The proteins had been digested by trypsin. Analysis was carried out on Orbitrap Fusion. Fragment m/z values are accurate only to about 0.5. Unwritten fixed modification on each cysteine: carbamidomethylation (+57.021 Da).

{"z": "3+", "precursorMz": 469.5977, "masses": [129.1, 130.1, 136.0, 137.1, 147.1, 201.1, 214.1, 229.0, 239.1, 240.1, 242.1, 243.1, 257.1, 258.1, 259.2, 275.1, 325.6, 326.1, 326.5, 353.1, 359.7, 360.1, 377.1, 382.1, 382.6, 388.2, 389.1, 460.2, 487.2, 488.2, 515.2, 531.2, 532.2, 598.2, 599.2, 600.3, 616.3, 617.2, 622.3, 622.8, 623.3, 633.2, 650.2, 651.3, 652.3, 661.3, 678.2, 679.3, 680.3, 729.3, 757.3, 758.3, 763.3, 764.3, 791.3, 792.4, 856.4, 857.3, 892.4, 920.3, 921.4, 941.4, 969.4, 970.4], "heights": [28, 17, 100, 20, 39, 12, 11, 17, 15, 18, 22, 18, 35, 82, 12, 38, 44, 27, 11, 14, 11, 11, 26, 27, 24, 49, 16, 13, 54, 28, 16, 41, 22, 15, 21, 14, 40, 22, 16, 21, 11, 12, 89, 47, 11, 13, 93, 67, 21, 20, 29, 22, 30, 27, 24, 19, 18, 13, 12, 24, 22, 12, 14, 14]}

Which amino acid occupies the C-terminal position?
K (lysine).

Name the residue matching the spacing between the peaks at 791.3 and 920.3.
Taking the difference yields 129.0, in agreement with glutamate (E), residue mass 129.0.

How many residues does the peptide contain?
12 residues in total.

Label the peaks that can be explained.
136.0  Imm-Y
678.2  b6
258.1  y2-NH3
487.2  y4
388.2  y3
531.2  b5
616.3  y5
147.1  y1
275.1  y2
257.1  y2-H2O
129.1  y1-H2O
377.1  b3
920.3  b8
791.3  b7
599.2  y5-NH3
729.3  y6
389.1  y3 iso1
360.1  b3-NH3

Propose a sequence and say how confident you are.
YGRPGFLEVLQK
Match probability: 99%
Also possible: nothing close

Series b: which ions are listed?
b3, b5, b6, b7 and b8.

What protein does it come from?
Spermatogenesis-associated protein 20-like TRX domain-containing protein (Tery_0863, Q117Q5), residues 130 to 141.